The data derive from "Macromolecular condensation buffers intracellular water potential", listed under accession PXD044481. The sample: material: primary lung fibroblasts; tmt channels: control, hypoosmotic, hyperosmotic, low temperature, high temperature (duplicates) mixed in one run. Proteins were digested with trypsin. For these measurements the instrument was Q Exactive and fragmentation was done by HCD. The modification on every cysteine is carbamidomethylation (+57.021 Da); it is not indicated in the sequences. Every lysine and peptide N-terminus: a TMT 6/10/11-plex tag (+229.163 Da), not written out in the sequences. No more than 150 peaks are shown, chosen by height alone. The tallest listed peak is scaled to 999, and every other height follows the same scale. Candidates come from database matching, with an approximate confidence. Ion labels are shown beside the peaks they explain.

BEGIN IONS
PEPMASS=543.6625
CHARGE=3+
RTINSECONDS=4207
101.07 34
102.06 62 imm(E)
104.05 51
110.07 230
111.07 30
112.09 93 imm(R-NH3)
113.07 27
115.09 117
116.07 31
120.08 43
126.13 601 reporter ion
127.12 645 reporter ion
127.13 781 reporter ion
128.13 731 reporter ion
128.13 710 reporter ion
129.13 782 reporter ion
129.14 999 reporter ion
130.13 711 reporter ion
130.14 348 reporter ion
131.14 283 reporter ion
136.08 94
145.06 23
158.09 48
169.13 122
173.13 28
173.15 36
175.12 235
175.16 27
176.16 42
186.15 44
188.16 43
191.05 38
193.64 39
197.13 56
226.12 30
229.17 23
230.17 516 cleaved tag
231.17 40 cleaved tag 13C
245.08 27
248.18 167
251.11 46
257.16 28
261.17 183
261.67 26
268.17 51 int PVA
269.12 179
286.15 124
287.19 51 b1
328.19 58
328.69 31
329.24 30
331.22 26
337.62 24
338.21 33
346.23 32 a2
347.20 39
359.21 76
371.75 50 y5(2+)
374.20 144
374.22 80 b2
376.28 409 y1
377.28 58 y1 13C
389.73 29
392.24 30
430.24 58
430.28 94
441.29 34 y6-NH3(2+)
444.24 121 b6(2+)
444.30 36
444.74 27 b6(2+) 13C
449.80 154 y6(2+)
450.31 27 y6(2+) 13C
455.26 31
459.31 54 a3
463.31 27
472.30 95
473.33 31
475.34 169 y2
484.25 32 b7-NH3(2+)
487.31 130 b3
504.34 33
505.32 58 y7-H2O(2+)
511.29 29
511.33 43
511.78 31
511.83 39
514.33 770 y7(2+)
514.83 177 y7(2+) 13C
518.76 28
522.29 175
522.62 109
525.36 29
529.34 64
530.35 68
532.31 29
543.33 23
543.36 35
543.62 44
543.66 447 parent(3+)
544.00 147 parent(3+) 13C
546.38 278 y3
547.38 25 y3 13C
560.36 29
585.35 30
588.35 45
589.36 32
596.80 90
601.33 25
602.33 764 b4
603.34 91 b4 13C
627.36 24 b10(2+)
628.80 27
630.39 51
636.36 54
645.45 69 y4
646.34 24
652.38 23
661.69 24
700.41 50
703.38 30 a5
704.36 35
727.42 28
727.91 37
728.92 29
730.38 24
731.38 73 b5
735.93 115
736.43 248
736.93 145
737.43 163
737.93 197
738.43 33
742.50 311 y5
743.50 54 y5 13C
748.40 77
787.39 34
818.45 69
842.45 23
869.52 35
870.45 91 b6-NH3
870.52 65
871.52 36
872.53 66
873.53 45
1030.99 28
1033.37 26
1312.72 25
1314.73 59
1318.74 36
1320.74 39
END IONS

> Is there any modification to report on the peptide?
Negative.

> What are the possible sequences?
GSLDERPVAVK
Estimated confidence: confident

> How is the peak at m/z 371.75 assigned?
At m/z 371.75: y5(2+), corresponding to the last 5 residues (PVAVK), charge 2+.

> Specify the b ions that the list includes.
b1, b2, b3, b4, b5, b6 and b10.

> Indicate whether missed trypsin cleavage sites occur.
Zero.